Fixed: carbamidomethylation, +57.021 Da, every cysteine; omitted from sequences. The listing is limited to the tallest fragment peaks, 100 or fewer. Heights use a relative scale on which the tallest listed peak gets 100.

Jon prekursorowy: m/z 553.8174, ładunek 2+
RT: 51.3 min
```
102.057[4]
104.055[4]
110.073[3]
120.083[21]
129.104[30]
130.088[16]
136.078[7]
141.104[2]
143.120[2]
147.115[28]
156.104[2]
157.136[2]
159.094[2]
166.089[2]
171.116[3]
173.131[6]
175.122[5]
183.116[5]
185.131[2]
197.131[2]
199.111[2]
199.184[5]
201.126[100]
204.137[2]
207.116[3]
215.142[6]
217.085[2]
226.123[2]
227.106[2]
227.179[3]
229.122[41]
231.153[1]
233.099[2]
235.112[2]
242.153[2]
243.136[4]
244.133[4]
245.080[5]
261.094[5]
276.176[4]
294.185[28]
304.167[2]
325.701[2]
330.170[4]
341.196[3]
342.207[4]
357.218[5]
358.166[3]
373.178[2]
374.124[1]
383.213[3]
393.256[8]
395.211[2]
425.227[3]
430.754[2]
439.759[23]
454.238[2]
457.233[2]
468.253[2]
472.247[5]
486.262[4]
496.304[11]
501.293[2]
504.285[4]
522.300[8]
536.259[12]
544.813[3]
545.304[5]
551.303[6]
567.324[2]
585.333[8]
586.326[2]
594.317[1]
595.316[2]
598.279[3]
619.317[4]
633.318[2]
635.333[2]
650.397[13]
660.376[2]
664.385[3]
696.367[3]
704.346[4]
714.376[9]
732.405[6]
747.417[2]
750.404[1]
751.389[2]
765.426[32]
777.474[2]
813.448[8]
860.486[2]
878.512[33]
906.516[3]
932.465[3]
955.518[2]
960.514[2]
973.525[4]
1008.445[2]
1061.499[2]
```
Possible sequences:
  DLLDKEVFK, 0.99
Molecular formula: C51H83N11O16
Theoretical neutral mass: 1105.6019 Da
Mass error: +16.5 ppm
Backbone bonds with an ion: 8 of 8
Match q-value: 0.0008
Species: Brochothrix thermosphacta
Peak annotations: 201.126 a2; 229.122 b2; 878.512 y7; 765.426 y6; 129.104 y1-H2O; 147.115 y1; 294.185 y2; 439.759 y7^2; 120.083 immonium F; 130.088 y1-NH3; 650.397 y5; 496.304 y8^2; 714.376 b6; 585.333 b5; 813.448 b7; 393.256 y3; 522.300 y4; 472.247 b8-NH3^2; 545.304 p-NH3^2; 199.184 internal-LL-CO; 357.218 internal-LDK; 276.176 y2-H2O; 244.133 internal-DK; 504.285 y4-H2O; 342.207 b3; 102.057 immonium E; 486.262 internal-LDKE; 696.367 b6-H2O; 383.213 y6^2; 227.179 internal-LL; 544.813 p-H2O^2; 457.233 b4; 747.417 y6-H2O; 373.178 internal-DKE; 960.514 b8; 567.324 b5-H2O; 430.754 y7-H2O^2; 325.701 y5^2

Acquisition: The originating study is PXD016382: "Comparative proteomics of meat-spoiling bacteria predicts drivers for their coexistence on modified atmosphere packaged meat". The sample: material: bacterial cells; medium: meat simulation medium; time: exponential growth phase. Proteolysis was carried out with trypsin. Note that the data were acquired on Q Exactive HF-X with HCD fragmentation.